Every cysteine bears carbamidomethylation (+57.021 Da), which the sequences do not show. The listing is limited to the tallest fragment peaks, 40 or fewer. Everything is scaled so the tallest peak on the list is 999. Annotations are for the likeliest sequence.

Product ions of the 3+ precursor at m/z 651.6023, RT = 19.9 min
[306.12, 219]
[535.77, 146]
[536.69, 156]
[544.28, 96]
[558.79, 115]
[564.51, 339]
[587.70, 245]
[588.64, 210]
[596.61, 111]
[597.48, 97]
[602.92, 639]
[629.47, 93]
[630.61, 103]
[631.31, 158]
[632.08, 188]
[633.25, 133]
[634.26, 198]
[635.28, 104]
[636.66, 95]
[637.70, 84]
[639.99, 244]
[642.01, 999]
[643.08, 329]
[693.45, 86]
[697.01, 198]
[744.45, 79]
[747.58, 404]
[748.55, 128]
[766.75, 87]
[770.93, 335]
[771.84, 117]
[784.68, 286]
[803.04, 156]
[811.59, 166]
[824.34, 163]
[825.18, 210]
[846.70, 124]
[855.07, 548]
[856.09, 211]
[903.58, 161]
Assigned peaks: {"y2": 306.12, "b5-NH3": 544.28, "y4 or y14-H2O(3+)": 564.51, "y9(2+)": 587.70, "y15(3+)": 602.92, "y5": 693.45, "y11(2+)": 697.01, "y12(2+)": 747.58, "y13(2+)": 811.59, "b14(2+)": 824.34, "y14(2+)": 855.07, "y15(2+)": 903.58}
Best hit: FPSQTMSPCSHEEEMR
Estimated confidence: 0.99
PTMs: only the fixed ones; Chemical formula: C79H121N23O29S3; Theoretical neutral mass: 1951.7863 Da; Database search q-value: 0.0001; Organism: Trypanosoma brucei; Observed mass: 1951.785 Da; Order not shown by the fragments: M6-S7, P8-H11, M15-R16

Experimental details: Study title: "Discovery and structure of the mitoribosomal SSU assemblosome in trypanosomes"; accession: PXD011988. The sample under study is from Trypanosoma brucei brucei TREU927. Sample details: strain: TREU927; material: affinity-purified mitoribosomal small subunit assembly intermediate. Proteolysis: trypsin. The instrument was LTQ Orbitrap Elite. MS2 resolution: low (0.5 m/z tolerance).